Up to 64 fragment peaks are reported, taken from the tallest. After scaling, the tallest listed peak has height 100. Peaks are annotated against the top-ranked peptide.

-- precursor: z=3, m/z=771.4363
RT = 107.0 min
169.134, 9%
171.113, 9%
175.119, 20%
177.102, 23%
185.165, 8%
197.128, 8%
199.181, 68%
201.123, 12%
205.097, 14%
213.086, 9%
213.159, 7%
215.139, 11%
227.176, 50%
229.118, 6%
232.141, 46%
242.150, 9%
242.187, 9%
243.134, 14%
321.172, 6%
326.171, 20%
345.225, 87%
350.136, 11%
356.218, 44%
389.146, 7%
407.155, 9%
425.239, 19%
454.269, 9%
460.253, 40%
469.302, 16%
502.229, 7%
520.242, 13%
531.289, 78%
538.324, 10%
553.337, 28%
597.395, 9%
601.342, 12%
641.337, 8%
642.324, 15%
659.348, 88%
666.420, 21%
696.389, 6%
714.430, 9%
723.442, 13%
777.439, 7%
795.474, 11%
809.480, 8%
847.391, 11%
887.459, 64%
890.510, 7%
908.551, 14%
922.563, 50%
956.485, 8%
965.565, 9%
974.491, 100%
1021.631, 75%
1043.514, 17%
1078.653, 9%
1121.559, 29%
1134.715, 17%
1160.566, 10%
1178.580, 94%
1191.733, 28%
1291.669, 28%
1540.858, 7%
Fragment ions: {"y9+": 974.491, "y11+": 1178.580, "y6+": 659.348, "y3+": 345.225, "y5+": 531.289, "b9+": 1021.631, "a2+": 199.181, "y8+": 887.459, "b2+": 227.176, "b8+": 922.563, "y2+": 232.141, "b3+": 356.218, "y4+": 460.253, "y10+": 1121.559, "b11+": 1191.733, "y12+": 1291.669, "int GF-CO": 177.102, "int PDL": 326.171, "y1+": 175.119, "int PDLV": 425.239, "b10+": 1134.715, "b4+": 469.302, "y6-NH3+": 642.324, "int GF": 205.097, "int LE": 243.134, "int DL-CO": 201.123, "int LE-CO": 215.139, "int FSD": 350.136, "int PDLVL": 538.324, "y11-H2O+": 1160.566, "int GFSD": 407.155, "b5+": 597.395, "int LK": 242.187, "int PD": 213.086, "int LQ": 242.150, "int LKPD": 454.269, "int LG": 171.113, "y9-H2O+": 956.485, "int LV-CO": 185.165, "y6-H2O+": 641.337, "b7+": 809.480, "b14+": 1540.858, "int LV": 213.159, "int DL": 229.118, "y6-H2O++": 321.172}
Peptide matches:
1. ILELKPDLVLGFSDLQADIGR (secure, 99%)
PTMs: none
Formula: C105H174N26O32
Calculated mass: 2311.2787 Da
Intensity explained: 86%
Backbone bonds with an ion: 18 of 20
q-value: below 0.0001
Source protein: ABC transporter, periplasmic substrate-binding protein (MXAN_6042, Q1CZJ6)
Measured neutral mass: 2311.287 Da

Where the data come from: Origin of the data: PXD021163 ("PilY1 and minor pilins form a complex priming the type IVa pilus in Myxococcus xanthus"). The sample originates from Myxococcus xanthus DK 1622. Recorded for this sample: strain: DK1622 derivative. The peptides come from proteins digested with trypsin. Tandem mass spectra were obtained on Q Exactive.